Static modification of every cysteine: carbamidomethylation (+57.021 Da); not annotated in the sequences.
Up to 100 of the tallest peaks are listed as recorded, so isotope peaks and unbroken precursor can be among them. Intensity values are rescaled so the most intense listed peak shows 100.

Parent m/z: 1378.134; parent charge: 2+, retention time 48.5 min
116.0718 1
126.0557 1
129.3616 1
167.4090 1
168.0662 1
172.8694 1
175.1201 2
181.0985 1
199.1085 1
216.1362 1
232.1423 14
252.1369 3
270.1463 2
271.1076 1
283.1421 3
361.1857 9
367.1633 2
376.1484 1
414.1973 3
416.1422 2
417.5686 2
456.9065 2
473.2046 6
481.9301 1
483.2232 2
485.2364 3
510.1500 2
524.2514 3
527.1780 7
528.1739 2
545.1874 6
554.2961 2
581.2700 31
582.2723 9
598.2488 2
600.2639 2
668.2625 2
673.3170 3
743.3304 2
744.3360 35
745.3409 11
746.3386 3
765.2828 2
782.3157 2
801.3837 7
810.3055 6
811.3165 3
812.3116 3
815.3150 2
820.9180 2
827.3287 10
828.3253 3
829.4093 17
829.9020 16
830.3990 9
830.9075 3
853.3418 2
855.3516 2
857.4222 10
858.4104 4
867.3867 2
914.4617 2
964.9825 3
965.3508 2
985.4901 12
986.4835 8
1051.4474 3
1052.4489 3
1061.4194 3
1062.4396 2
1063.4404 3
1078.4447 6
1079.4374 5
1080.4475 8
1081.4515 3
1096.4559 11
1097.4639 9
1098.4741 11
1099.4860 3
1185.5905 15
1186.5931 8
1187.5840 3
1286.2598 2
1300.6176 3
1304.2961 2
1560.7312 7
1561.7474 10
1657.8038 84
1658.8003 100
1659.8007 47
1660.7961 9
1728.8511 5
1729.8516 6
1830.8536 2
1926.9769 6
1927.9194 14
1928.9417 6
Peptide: (+43.01)-IQEADNDPTAPPYDSIQIYGYEGR
Estimated confidence: confident
Mods: carbamylation on the N-terminus | Molecular formula: C120H175N31O44 | Share of listed intensity explained: 70% | From protein: Cadherin-11 (CDH11, P55287) | Protein positions: 725-748 | Organism: Homo sapiens | Neutral mass: 2754.253 Da
Peak identities:
m/z 175.1201: y1
m/z 181.0985: int(PT-H2O)
m/z 199.1085: int(PT)
m/z 232.1423: y2
m/z 252.1369: int(PTA-H2O)
m/z 270.1463: int(PTA)
m/z 361.1857: y3
m/z 414.1973: b3
m/z 416.1422: int(ADND)
m/z 473.2046: int(PPYD)
m/z 485.2364: b4
m/z 524.2514: y4
m/z 581.2700: y5
m/z 582.2723: y5 isotope
m/z 600.2639: b5
m/z 744.3360: y6
m/z 745.3409: y6 isotope
m/z 746.3386: y6 2nd isotope
m/z 812.3116: b7-NH3
m/z 829.4093: y14^2+
m/z 857.4222: y7
m/z 985.4901: y8
m/z 1080.4475: b10-H2O
m/z 1081.4515: b10-H2O isotope
m/z 1098.4741: b10
m/z 1099.4860: b10 isotope
m/z 1185.5905: y10
m/z 1186.5931: y10 isotope
m/z 1300.6176: y11
m/z 1560.7312: y13
m/z 1561.7474: y13 isotope
m/z 1657.8038: y14
m/z 1658.8003: y14 isotope
m/z 1659.8007: y14 2nd isotope
m/z 1660.7961: y14 3rd isotope
m/z 1728.8511: y15
m/z 1729.8516: y15 isotope

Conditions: In terms of species, the sample is from Homo sapiens. Digestion protease: trypsin. Fragmentation used: HCD.